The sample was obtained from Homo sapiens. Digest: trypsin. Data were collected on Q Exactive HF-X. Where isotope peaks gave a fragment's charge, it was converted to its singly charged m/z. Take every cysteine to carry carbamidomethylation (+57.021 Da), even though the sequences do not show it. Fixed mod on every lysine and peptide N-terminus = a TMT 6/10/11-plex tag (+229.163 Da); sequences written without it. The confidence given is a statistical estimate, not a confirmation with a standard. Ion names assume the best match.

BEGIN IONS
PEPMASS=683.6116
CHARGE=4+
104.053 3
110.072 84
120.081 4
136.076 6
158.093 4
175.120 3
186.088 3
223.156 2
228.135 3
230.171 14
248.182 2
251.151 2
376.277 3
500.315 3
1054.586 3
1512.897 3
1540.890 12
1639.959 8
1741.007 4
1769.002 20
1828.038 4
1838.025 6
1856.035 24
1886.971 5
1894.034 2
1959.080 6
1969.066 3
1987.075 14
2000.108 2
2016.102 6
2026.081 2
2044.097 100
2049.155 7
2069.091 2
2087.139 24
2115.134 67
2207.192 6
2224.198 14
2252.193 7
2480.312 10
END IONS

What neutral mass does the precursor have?
Applying (m/z − 1.00728) × 4 yields 2730.417 Da.

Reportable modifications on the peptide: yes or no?
None to report.

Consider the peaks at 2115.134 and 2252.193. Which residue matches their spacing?
Gap 137.059: histidine (H), residue mass 137.059.

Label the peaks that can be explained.
500.315 -> b(2); 1054.586 -> b(8); 1540.890 -> b(10); 1639.959 -> b(11); 1769.002 -> b(12); 1856.035 -> b(13); 1987.075 -> b(14); 2044.097 -> b(15); 2115.134 -> b(16); 2252.193 -> b(17); 1838.025 -> b(13)-H2O; 1969.066 -> b(14)-H2O; 2026.081 -> b(15)-H2O; 1512.897 -> a(10); 1741.007 -> a(12); 1828.038 -> a(13); 1959.080 -> a(14); 2016.102 -> a(15); 2087.139 -> a(16); 2224.198 -> a(17); 158.093 -> int. NA-CO; 186.088 -> int. NA; 223.156 -> int. HL-CO; 228.135 -> int. LN; 251.151 -> int. HL; 104.053 -> imm M; 110.072 -> imm H; 136.076 -> imm Y; 230.171 -> tag ion

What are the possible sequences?
1. NRPGSALEKEVESMGAHLNAY | 0.99

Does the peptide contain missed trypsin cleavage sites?
1: after K9.